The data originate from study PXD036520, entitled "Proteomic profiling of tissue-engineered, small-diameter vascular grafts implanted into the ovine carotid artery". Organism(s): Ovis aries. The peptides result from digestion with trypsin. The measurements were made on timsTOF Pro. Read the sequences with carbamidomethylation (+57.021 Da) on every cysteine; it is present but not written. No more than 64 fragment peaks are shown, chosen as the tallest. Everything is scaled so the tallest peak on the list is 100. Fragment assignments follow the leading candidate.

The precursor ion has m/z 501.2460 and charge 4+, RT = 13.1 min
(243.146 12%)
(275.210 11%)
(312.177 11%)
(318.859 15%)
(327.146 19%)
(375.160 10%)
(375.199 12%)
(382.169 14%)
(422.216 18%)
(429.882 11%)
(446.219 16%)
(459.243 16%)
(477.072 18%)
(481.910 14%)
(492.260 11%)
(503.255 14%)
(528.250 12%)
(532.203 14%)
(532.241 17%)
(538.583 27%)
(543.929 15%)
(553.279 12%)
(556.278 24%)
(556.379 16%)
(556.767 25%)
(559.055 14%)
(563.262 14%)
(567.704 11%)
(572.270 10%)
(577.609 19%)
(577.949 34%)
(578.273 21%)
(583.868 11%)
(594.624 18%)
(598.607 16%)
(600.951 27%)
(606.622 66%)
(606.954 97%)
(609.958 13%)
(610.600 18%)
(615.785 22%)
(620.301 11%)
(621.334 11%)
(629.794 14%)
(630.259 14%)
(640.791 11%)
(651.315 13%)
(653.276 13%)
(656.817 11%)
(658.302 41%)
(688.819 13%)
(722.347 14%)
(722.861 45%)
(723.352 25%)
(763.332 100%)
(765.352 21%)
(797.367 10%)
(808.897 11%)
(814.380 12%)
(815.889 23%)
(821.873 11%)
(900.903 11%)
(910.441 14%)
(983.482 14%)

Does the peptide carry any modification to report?
The answer is no.

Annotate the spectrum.
763.33 (y6), 606.95 (y16 3+ isotope), 606.62 (y16 3+), 658.30 (y11 2+), 556.28 (b11 2+), 577.61 (y15 3+), 459.24 (y3), 446.22 (y7 2+), 543.93 (y14 3+), 629.79 (y10 2+), 532.20 (internal SCFH), 382.17 (y6 2+), 481.91 (y12 3+), 722.35 (y12 2+), 609.96 (b17 3+), 900.90 (y16-NH3 2+), 312.18 (y2)

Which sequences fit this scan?
ALSTGEKGFGYKGSCFHR
Match confidence: 99%

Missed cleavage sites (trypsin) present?
Missed cleavage count: 2; located after K7 and K12.

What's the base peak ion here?
You are looking at y6 at m/z 763.332, which corresponds to the last 6 residues (GSCFHR), charge 1+.

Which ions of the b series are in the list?
b11 and b17.

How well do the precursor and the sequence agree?
That is an error of +1.1 ppm, since the calculated m/z is 501.2454.